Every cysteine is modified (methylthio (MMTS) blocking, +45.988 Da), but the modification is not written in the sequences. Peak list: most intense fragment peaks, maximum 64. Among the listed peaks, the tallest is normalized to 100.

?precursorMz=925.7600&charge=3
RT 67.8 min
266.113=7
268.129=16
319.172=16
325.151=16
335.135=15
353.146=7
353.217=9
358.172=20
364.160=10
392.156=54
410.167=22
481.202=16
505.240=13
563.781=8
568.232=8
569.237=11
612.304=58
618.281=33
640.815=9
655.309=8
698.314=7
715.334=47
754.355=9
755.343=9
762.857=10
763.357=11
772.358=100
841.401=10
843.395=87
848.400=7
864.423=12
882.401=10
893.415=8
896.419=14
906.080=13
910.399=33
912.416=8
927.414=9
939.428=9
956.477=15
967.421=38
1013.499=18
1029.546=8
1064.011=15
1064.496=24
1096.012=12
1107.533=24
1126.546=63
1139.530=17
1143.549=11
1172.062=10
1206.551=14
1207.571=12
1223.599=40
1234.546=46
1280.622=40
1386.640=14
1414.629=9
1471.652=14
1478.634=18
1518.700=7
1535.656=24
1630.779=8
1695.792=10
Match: QGPSGASGERGPP[+15.9949]GP[+15.9949]MGPP[+15.9949]GLAGPP[+15.9949]GESGR 45%; QGPSGASGERGPP[+15.9949]GPM[+15.9949]GPP[+15.9949]GLAGPP[+15.9949]GESGR 25%; something unlisted 30%
Positional isomers that this scan does not fully resolve.
Fragment ions (top candidate): 266.113 b(3)-NH3 | 268.129 internal GPP[+15.9949] | 319.172 y(3) | 325.151 internal GPP[+15.9949]G | 353.146 b(4)-NH3 | 358.172 y(7)++ | 410.167 b(5)-NH3 | 481.202 b(6)-NH3 | 505.240 y(5) | 563.781 y(12)++ | 568.232 b(7)-NH3 | 569.237 internal PP[+15.9949]GP[+15.9949]MG | 612.304 y(13)++ | 618.281 y(6) | 640.815 y(14)++ | 698.314 y(7)-NH3 | 715.334 y(7) | 762.857 y(16)++ | 763.357 y(16)++ 13C | 772.358 y(8) | 843.395 y(9) | 896.419 y(19)++ | 910.399 b(20)++ | 956.477 y(10) | 967.421 b(11)-NH3 | 1013.499 y(11) | 1096.012 y(23)++ | 1126.546 y(12) | 1139.530 y(24)++ | 1223.599 y(13) | 1234.546 b(14)-NH3 | 1280.622 y(14) | 1478.634 b(16)-NH3 | 1535.656 b(17)-NH3

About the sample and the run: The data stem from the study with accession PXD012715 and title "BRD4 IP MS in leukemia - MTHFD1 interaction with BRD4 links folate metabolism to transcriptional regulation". Organism of origin: Homo sapiens. Conditions of this sample: material: nuclear extract of leukemia cells; treatment: IgG control pull-down; extract: BRD4 immunopurification, on-bead digest. The proteins underwent trypsin digestion. Mass spectrometer: Q Exactive. Fragmentation method: HCD.